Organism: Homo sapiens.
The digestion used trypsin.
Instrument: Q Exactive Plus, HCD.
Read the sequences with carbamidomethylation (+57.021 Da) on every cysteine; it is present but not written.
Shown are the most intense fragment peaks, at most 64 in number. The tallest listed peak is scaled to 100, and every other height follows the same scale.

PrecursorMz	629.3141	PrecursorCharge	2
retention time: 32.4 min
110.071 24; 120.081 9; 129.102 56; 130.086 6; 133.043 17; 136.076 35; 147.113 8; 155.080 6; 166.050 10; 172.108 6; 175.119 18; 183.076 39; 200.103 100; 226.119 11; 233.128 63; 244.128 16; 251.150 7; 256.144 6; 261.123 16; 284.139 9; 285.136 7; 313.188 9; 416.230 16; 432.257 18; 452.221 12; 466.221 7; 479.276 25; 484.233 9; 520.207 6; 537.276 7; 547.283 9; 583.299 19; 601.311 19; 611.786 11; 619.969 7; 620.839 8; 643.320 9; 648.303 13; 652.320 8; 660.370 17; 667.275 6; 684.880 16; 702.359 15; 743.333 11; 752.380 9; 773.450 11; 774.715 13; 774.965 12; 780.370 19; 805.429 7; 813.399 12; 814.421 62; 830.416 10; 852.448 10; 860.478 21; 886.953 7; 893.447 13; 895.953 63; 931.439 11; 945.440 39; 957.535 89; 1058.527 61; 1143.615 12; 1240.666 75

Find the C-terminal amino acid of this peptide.
F = phenylalanine.

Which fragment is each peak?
{"416.23": "y3 +HLF", "601.31": "y5 +GQ", "702.36": "y6 +T", "830.42": "y7 +Q", "945.44": "y8 +D", "1058.53": "y9 +L", "200.10": "b2 +AQ", "313.19": "b3 +L", "183.08": "b2-NH3", "172.11": "a2", "110.07": "immonium H", "120.08": "immonium F"}

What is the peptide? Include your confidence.
1) AQLDQTGQHLF, probability 0.99

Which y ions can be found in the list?
y3, y5, y6, y7, y8 and y9.